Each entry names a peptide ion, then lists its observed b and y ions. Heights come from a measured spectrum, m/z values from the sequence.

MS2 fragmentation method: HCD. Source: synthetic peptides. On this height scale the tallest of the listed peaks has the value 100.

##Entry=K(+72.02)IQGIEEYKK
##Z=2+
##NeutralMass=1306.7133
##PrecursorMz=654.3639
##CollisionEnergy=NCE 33
peak,mass,relative abundance,assignment
1,147.113,20,y(1)
2,275.208,23,y(2)
3,314.207,44,b(2)
4,438.271,27,y(3)
5,442.266,23,b(3)
6,497.764,4,y(8)²⁺
7,499.287,10,b(4)
8,567.314,15,y(4)
9,612.372,6,b(5)
10,696.356,27,y(5)
11,809.440,7,y(6)
12,866.462,89,y(7)
13,870.457,6,b(7)
14,994.520,100,y(8)
15,1107.604,37,y(9)

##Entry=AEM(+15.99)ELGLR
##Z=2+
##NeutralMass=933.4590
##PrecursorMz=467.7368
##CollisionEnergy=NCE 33
peak,mass,relative abundance,assignment
1,175.119,61,y(1)
2,201.087,52,b(2)
3,288.203,8,y(2)
4,294.179,4,y(5)²⁺
5,345.224,98,y(3)
6,348.122,11,b(3)
7,367.697,7,y(6)²⁺
8,432.218,2,y(7)²⁺
9,458.309,89,y(4)
10,477.165,7,b(4)
11,587.351,100,y(5)
12,734.387,62,y(6)
13,863.429,3,y(7)

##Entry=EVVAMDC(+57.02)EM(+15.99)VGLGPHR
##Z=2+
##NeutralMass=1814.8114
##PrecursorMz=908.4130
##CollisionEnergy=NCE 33
peak,mass,relative abundance,assignment
1,175.119,67,y(1)
2,229.118,100,b(2)
3,328.187,51,b(3)
4,399.224,20,b(4)
5,409.231,19,y(3)
6,466.252,53,y(4)
7,579.336,15,y(5)
8,636.358,68,y(6)
9,735.426,29,y(7)
10,882.461,23,y(8)

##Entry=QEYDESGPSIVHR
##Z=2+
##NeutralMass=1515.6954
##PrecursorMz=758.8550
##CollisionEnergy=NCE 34
peak,mass,relative abundance,assignment
1,175.119,42,y(1)
2,258.108,31,b(2)
3,312.178,37,y(2)
4,354.711,7,y(6)²⁺
5,383.222,4,y(7)²⁺
6,411.246,42,y(3)
7,421.172,8,b(3)
8,426.738,5,y(8)²⁺
9,491.259,4,y(9)²⁺
10,524.330,11,y(4)
11,536.199,3,b(4)
12,548.773,2,y(10)²⁺
13,611.362,9,y(5)
14,630.304,2,y(11)²⁺
15,665.241,2,b(5)
16,708.415,52,y(6)
17,765.437,81,y(7)
18,852.469,100,y(8)
19,981.511,58,y(9)
20,1096.538,58,y(10)
21,1259.601,66,y(11)
22,1342.591,1,b(12)
23,1388.644,9,y(12)

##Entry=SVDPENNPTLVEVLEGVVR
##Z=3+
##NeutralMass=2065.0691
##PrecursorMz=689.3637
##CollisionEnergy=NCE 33
peak,mass,relative abundance,assignment
1,175.119,49,y(1)
2,187.108,40,b(2)
3,274.187,11,y(2)
4,302.135,28,b(3)
5,373.256,8,y(3)
6,399.187,5,b(4)
7,430.277,90,y(4)
8,528.230,3,b(5)
9,559.320,85,y(5)
10,642.273,5,b(6)
11,655.888,3,y(12)²⁺
12,672.404,100,y(6)
13,756.316,24,b(7)
14,771.472,62,y(7)
15,882.978,4,y(16)²⁺
16,900.515,94,y(8)
17,954.416,9,b(9)
18,999.583,60,y(9)
19,1067.500,14,b(10)
20,1112.667,26,y(10)
21,1166.569,5,b(11)
22,1213.715,5,y(11)
23,1295.611,7,b(12)
24,1310.768,22,y(12)

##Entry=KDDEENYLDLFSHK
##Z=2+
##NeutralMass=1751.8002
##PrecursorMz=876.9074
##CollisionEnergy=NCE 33
peak,mass,relative abundance,assignment
1,147.113,45,y(1)
2,244.129,38,b(2)
3,284.172,98,y(2)
4,359.156,42,b(3)
5,371.204,100,y(3)
6,488.199,17,b(4)
7,518.272,70,y(4)
8,561.733,7,b(9)²⁺
9,617.241,35,b(5)
10,631.356,91,y(5)
11,731.284,18,b(6)
12,746.383,71,y(6)
13,755.346,4,y(12)²⁺
14,803.855,9,b(13)²⁺
15,812.860,33,y(13)²⁺
16,859.467,100,y(7)
17,894.348,33,b(7)
18,1007.432,28,b(8)
19,1022.531,55,y(8)
20,1122.459,84,b(9)
21,1136.573,69,y(9)
22,1235.543,29,b(10)
23,1265.616,39,y(10)
24,1382.611,31,b(11)
25,1394.659,30,y(11)
26,1469.643,29,b(12)
27,1509.686,36,y(12)
28,1606.702,11,b(13)
29,1624.713,47,y(13)

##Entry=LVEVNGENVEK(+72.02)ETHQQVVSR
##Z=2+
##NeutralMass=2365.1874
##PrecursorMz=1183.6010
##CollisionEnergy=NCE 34
peak,mass,relative abundance,assignment
1,175.119,49,y(1)
2,213.160,100,b(2)
3,262.151,35,y(2)
4,342.202,88,b(3)
5,361.219,44,y(3)
6,460.288,31,y(4)
7,588.346,43,y(5)
8,716.405,59,y(6)
9,813.416,15,y(13)²⁺
10,853.464,69,y(7)
11,906.448,63,y(15)²⁺
12,954.489,70,b(9)
13,954.512,70,y(8)
14,1083.554,85,y(9)
15,1283.648,74,b(11)
16,1283.670,74,y(10)
17,1412.690,91,b(12)
18,1412.713,91,y(11)
19,1511.781,11,y(12)
20,1625.824,31,y(13)

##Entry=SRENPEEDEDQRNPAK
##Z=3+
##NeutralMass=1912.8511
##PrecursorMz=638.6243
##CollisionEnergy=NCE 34
peak,mass,relative abundance,assignment
1,147.113,57,y(1)
2,315.203,35,y(3)
3,487.226,60,b(4)
4,713.321,30,b(6)
5,800.335,100,b(13)²⁺
6,1201.460,44,b(10)

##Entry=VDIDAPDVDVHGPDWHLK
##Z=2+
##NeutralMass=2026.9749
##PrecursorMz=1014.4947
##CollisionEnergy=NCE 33
peak,mass,relative abundance,assignment
1,147.113,10,y(1)
2,215.103,56,b(2)
3,260.197,17,y(2)
4,328.187,10,b(3)
5,397.256,25,y(3)
6,443.214,37,b(4)
7,514.251,18,b(5)
8,544.785,3,y(9)²⁺
9,583.335,49,y(4)
10,651.833,7,y(11)²⁺
11,698.362,4,y(5)
12,709.347,3,y(12)²⁺
13,726.330,4,b(7)
14,757.873,34,y(13)²⁺
15,793.392,18,y(14)²⁺
16,795.415,36,y(6)
17,825.399,4,b(8)
18,850.905,6,y(15)²⁺
19,852.436,100,y(7)
20,884.900,4,b(16)²⁺
21,907.447,6,y(16)²⁺
22,940.426,5,b(9)
23,941.442,3,b(17)²⁺
24,964.961,5,y(17)²⁺
25,989.495,62,y(8)
26,1088.564,38,y(9)
27,1176.553,7,b(11)
28,1203.591,29,y(10)
29,1233.575,4,b(12)
30,1302.659,18,y(11)
31,1417.686,14,y(12)
32,1445.654,8,b(14)
33,1514.739,81,y(13)
34,1585.776,9,y(14)
35,1700.803,7,y(15)

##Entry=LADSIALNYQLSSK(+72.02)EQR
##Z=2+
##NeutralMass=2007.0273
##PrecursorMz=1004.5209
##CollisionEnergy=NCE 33
peak,mass,relative abundance,assignment
1,175.119,36,y(1)
2,185.128,25,b(2)
3,300.155,14,b(3)
4,303.178,20,y(2)
5,387.187,36,b(4)
6,432.220,9,y(3)
7,571.309,15,b(6)
8,632.336,8,y(4)
9,719.368,19,y(5)
10,719.370,19,y(11)²⁺
11,806.400,59,y(6)
12,919.484,46,y(7)
13,1047.543,33,y(8)
14,1210.606,43,y(9)
15,1324.649,100,y(10)
16,1376.706,42,b(13)
17,1437.733,48,y(11)
18,1508.770,70,y(12)

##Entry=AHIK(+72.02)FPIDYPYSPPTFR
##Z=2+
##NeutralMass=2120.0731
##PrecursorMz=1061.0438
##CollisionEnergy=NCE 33
peak,mass,relative abundance,assignment
1,175.119,11,y(1)
2,209.103,96,b(2)
3,322.187,69,y(2)
4,520.288,4,y(4)
5,522.303,55,b(4)
6,617.341,27,y(5)
7,669.372,27,b(5)
8,704.373,6,y(6)
9,964.489,30,y(8)
10,994.536,7,b(8)
11,1127.552,77,y(9)
12,1157.599,3,b(9)
13,1242.579,11,y(10)
14,1355.663,5,y(11)
15,1452.716,100,y(12)
16,1599.784,38,y(13)
17,1799.900,22,y(14)
18,1912.984,7,y(15)

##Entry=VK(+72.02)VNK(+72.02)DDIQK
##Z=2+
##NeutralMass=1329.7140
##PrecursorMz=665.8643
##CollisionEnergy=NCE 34
peak,mass,relative abundance,assignment
1,147.113,11,y(1)
2,275.171,16,y(2)
3,300.192,72,b(2)
4,357.213,1,b(5)²⁺
5,388.255,14,y(3)
6,399.260,12,b(3)
7,466.738,1,y(7)²⁺
8,472.240,1,b(7)²⁺
9,503.282,13,y(4)
10,513.303,2,b(4)
11,516.272,3,y(8)²⁺
12,616.330,6,y(9)²⁺
13,618.309,17,y(5)
14,713.419,3,b(5)
15,818.425,16,y(6)
16,932.468,64,y(7)
17,1031.537,100,y(8)
18,1231.653,9,y(9)

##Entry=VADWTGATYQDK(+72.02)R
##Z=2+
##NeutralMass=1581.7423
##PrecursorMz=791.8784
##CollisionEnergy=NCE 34
peak,mass,relative abundance,assignment
1,171.113,13,b(2)
2,175.119,16,y(1)
3,286.140,34,b(3)
4,375.235,53,y(2)
5,472.219,3,b(4)
6,490.262,10,y(3)
7,573.267,3,b(5)
8,618.321,13,y(4)
9,781.384,23,y(5)
10,882.432,36,y(6)
11,953.469,20,y(7)
12,1010.490,100,y(8)
13,1111.538,78,y(9)
14,1297.617,13,y(10)
15,1412.644,11,y(11)
16,1483.681,4,y(12)

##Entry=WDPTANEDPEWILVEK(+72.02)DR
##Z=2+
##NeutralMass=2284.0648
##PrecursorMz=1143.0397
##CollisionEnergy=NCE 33
peak,mass,relative abundance,assignment
1,175.119,12,y(1)
2,290.146,3,y(2)
3,302.114,6,b(2)
4,490.262,13,y(3)
5,571.251,3,b(5)
6,619.305,23,y(4)
7,678.862,2,y(10)²⁺
8,718.373,19,y(5)
9,814.337,3,b(7)
10,831.457,33,y(6)
11,944.541,17,y(7)
12,992.487,9,y(16)²⁺
13,1130.620,16,y(8)
14,1259.663,4,y(9)
15,1356.716,100,y(10)
16,1471.743,19,y(11)
17,1600.785,8,y(12)
18,1714.828,15,y(13)
19,1785.865,7,y(14)